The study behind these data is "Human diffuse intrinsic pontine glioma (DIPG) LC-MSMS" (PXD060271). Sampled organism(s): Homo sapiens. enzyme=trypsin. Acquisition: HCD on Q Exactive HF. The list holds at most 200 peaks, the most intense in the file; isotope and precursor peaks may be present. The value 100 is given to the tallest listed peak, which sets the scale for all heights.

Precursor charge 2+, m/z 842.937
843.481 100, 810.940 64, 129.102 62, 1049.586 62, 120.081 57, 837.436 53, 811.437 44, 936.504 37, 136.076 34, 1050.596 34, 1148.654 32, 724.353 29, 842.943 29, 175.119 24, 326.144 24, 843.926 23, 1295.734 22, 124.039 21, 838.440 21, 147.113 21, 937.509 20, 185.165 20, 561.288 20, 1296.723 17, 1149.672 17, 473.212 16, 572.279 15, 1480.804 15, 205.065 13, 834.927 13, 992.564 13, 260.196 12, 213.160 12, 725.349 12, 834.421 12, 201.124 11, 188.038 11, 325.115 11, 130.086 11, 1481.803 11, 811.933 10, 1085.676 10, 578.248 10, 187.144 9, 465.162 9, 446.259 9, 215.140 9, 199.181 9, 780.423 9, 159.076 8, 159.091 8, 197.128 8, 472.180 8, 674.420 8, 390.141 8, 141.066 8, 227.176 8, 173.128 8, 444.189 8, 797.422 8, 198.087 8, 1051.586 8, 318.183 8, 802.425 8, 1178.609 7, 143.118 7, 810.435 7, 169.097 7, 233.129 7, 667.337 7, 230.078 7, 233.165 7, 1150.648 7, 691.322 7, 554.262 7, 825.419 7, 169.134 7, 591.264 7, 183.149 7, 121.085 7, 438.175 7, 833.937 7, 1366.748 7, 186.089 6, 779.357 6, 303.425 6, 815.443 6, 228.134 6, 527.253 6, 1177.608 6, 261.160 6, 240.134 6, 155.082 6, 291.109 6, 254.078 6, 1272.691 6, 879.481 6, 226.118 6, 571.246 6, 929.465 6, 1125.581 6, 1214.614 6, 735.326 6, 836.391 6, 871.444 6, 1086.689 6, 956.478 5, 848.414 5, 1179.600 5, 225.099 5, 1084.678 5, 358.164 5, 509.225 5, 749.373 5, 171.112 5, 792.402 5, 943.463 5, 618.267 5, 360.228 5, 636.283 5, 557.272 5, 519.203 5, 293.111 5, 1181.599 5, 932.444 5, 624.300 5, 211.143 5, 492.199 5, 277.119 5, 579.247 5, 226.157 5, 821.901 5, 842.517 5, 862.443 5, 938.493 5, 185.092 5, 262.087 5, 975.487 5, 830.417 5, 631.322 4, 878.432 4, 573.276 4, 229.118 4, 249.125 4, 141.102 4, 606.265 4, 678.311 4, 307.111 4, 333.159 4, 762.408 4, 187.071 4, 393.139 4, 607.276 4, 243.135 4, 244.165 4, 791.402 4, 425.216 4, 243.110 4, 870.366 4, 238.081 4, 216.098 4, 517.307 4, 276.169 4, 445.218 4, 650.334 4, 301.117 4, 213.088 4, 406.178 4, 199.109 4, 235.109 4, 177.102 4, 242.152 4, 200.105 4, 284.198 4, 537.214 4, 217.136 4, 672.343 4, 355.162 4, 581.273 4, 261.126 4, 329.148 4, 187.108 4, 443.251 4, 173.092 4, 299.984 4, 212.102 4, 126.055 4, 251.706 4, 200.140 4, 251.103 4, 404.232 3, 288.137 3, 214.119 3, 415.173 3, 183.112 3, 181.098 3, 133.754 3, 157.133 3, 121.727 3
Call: GM[Oxidation]GGAFVLVLYDE[Carbamidomethyl]IK (tentative, 45%); GM[Oxidation]GGAFVLVLYDE[Carbamidomethyl]LK (tentative, 45%)
Precursor neutral mass: 1683.859 Da
Identified fragments, assuming the first: y(1) (147.113), y(2) (260.196), y(3) (446.259), y(4) (561.288), y(5) (724.353), y(6) (837.436), y(7) (936.504), y(8) (1049.586), y(9) (1148.654), y(10) (1295.734), y(11) (1366.748), y(13) (1480.804), b(2) (205.065), b(3) (262.087), b(5) (390.141), b(6) (537.214), b(7) (636.283), b(8) (749.373), y(1)-H2O (129.102), y(1)-NH3 (130.086), b(2)-CH4SO (141.066), b(3)-CH4SO (198.087), b(5)-CH4SO (326.144), b(6)-CH4SO (473.212), b(6)-H2O (519.203), b(7)-CH4SO (572.279), b(7)-H2O (618.267), b(9)-H2O (830.417), precursor-CH4SO++ (810.940), precursor-H2O++ (833.937), precursor-NH3++ (834.421), int. GGA (186.089), int. AFV (318.183), int. FVL (360.228), int. YDE[Carbamidomethyl] (465.162), int. LYDE[Carbamidomethyl] (578.248), immonium F (120.081), immonium Y (136.076), immonium F isotope (121.085), int. LYDE[Carbamidomethyl] isotope (579.247), precursor-CH4SO++ isotope (811.437), precursor-CH4SO++ 2nd isotope (811.933), precursor-NH3++ isotope (834.927), y(6) isotope (838.440), y(7) isotope (937.509), y(8) isotope (1050.596), y(13) isotope (1481.803)